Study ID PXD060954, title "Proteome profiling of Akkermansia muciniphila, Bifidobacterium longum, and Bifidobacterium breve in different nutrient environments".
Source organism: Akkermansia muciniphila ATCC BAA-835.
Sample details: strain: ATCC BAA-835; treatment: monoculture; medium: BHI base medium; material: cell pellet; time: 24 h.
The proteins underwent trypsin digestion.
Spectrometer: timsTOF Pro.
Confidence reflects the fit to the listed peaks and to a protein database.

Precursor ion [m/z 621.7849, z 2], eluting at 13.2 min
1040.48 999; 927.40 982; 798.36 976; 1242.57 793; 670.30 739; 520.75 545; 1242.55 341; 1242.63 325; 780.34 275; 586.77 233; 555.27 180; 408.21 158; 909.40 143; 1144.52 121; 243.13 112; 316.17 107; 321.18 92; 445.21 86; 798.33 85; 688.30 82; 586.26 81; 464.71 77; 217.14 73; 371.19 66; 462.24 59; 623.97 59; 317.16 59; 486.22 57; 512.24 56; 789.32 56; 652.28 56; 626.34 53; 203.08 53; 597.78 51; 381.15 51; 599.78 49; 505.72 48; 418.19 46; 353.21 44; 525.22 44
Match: AMLEQDFSSSK (near certain)
Molecular formula: C52H83N13O20S
Monoisotopic mass: 1241.5598 Da
Share of listed intensity explained: 65%
Bond coverage: 8 of 10
Protein match: Cardiolipin synthase (Amuc_2033, B2UP72)
Location: 446-456
Annotation: 321.18 y3 | 408.21 y4 | 555.27 y5 | 670.30 y6 | 798.36 y7 | 927.40 y8 | 1040.48 y9 | 520.75 y9²⁺ | 586.26 y10²⁺ | 203.08 b2 | 316.17 b3 | 445.21 b4 | 688.30 b6 | 909.40 y8-H2O | 512.24 y9-NH3²⁺ | 243.13 int(LE) | 371.19 int(LEQ) | 486.22 int(LEQD)